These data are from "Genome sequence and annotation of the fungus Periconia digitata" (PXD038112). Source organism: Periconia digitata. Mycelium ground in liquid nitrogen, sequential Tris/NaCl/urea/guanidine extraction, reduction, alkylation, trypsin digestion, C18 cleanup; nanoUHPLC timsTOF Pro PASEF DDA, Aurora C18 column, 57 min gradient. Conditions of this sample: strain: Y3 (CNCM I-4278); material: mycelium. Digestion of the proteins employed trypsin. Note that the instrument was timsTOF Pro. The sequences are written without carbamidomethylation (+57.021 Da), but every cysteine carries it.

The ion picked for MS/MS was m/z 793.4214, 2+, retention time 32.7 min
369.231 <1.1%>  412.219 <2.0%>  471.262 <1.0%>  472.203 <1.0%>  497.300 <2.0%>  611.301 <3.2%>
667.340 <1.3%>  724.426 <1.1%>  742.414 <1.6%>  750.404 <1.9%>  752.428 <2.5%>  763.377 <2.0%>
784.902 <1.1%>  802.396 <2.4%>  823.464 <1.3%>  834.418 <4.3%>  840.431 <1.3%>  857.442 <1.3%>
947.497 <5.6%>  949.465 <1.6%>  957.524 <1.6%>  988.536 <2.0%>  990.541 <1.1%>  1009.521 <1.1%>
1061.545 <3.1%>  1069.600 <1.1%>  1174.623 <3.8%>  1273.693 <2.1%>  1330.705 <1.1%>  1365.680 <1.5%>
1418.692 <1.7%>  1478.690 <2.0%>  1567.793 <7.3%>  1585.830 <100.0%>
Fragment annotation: 1585.830 (prec), 947.497 (y9), 834.418 (y8), 1174.623 (y11), 1061.545 (y10), 752.428 (b8), 1273.693 (y12), 412.219 (b5), 763.377 (y7), 823.464 (b9), 1330.705 (y13), 1009.521 (b11), 724.426 (a8), 784.902 (prec-NH3^2+)
Candidate peptides: {"SPAGVLNLADATELSK": "99%"}
Modifications: none
Monoisotopic mass: 1584.8359 Da
Cleavages seen: 8 of 15
Protein match: PH domain-containing protein (PDIGIT_LOCUS1095, A0A9W4U303)
Protein positions: 151-166
Protein's organism: Periconia digitata
Observed mass: 1584.828 Da
Peptide ends: one end was not made by the enzyme